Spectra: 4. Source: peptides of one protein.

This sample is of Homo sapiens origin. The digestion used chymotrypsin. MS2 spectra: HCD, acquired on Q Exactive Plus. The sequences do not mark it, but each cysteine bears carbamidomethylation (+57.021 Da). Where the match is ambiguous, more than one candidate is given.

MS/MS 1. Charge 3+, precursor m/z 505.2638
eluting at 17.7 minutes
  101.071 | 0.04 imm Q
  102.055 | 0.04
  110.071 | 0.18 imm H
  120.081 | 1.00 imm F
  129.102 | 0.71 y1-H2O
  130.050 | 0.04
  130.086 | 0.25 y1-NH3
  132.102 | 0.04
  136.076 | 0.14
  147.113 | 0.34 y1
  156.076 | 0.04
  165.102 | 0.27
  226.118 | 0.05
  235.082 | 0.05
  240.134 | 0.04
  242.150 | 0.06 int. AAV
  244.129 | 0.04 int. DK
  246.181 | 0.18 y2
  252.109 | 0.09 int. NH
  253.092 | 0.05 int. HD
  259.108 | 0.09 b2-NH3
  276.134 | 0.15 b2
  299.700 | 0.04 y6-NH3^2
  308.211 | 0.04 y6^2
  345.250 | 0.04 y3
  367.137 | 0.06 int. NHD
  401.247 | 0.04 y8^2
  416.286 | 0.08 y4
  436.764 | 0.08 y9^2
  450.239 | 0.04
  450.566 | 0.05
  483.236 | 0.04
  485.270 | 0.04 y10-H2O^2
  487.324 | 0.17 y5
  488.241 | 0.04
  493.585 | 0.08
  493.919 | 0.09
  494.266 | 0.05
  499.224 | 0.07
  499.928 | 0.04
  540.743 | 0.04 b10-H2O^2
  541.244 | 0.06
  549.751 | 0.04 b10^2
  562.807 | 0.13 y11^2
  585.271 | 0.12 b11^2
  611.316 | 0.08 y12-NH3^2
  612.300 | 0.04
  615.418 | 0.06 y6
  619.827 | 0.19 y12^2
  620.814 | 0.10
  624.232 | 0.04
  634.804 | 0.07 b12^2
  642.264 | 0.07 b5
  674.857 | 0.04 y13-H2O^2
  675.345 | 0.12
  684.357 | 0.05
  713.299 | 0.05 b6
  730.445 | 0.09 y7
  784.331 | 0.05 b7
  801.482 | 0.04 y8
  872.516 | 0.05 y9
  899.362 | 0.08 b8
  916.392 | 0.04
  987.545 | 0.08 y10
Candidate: FQNHDAADKAAVVK [0.99]

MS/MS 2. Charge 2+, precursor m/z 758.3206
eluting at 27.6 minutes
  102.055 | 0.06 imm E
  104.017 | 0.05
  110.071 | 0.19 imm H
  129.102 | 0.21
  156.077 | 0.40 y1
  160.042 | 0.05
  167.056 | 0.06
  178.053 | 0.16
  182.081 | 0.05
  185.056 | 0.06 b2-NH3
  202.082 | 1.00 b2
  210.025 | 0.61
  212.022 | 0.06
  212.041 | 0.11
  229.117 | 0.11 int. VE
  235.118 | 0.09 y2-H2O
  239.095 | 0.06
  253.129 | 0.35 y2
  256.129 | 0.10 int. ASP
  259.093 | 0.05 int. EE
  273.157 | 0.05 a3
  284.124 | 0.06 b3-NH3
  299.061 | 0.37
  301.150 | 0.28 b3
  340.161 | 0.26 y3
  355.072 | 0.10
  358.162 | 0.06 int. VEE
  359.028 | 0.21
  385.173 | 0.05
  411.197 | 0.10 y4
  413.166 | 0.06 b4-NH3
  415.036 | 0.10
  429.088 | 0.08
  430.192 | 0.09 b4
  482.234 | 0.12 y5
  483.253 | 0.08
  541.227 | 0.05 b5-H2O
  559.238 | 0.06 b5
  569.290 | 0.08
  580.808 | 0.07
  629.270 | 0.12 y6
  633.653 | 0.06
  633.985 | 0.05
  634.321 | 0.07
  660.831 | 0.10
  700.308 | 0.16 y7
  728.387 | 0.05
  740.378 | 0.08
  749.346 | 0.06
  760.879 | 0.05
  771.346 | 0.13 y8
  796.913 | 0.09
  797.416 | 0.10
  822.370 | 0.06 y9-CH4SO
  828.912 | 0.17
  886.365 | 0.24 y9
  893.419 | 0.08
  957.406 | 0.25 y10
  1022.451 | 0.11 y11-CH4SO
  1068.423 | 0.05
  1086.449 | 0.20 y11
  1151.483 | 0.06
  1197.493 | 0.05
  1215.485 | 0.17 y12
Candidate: SNVEEADAAM(ox)AASPH [0.99]

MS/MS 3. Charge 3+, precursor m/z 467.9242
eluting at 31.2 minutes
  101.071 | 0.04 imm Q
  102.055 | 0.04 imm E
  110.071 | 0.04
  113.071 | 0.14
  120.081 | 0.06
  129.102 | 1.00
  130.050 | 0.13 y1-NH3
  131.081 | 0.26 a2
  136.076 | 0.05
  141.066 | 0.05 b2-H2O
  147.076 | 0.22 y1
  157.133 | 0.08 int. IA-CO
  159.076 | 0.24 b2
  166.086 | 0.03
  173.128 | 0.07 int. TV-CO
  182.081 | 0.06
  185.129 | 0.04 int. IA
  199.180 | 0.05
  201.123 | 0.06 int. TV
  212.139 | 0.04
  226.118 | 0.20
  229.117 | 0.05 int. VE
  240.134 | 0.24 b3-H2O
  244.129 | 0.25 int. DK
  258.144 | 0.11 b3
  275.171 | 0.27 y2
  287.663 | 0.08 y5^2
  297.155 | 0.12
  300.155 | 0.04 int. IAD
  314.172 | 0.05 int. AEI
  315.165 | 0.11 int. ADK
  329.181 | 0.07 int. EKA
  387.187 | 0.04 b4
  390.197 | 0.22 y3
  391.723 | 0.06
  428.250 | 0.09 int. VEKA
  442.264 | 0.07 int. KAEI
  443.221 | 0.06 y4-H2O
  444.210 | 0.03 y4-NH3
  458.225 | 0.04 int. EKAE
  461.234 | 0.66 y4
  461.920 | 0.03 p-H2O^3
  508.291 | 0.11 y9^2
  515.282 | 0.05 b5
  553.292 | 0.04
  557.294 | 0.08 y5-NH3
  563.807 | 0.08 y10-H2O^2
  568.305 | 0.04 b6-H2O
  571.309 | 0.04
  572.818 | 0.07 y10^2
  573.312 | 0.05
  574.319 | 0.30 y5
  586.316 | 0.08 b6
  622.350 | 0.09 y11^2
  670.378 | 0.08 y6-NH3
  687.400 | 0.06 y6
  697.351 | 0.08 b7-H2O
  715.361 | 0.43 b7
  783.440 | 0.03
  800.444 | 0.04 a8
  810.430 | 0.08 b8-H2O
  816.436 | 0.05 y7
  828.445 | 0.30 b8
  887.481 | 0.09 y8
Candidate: GTVEKAEIIADKQ [0.99]

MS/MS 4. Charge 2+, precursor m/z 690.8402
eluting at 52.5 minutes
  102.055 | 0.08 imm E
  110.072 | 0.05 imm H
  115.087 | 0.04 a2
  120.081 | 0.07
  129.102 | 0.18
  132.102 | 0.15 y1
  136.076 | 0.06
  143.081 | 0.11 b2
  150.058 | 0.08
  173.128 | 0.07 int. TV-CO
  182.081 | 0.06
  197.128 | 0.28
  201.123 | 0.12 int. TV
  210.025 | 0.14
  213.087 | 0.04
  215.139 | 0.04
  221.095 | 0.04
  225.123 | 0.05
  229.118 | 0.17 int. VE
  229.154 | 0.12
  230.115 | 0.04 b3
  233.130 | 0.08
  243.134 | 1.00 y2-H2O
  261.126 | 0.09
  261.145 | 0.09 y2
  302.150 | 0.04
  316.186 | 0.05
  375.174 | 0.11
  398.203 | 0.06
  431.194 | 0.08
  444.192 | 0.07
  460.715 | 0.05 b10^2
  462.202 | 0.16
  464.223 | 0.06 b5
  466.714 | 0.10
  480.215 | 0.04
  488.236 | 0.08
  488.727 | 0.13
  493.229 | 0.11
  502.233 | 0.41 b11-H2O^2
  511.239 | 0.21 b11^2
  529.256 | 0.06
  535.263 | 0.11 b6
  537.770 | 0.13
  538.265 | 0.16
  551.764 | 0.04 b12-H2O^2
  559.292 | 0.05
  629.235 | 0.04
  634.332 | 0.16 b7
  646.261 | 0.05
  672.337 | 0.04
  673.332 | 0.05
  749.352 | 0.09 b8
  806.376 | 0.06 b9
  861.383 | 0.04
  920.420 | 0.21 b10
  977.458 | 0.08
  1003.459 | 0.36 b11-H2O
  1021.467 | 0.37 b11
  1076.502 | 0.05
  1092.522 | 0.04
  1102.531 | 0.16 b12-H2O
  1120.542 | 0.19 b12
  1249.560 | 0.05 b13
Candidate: AASPHAVDGNTVEL [0.99]

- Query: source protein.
  Heterogeneous nuclear ribonucleoprotein A0 (HNRNPA0, Q13151).

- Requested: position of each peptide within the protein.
  SNVEEADAAMAASPH (56-70), AASPHAVDGNTVEL (66-79), GTVEKAEIIADKQ (122-134), FQNHDAADKAAVVK (146-159).

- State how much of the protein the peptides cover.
  The protein has 305 residues and they cover 51 of them (17%).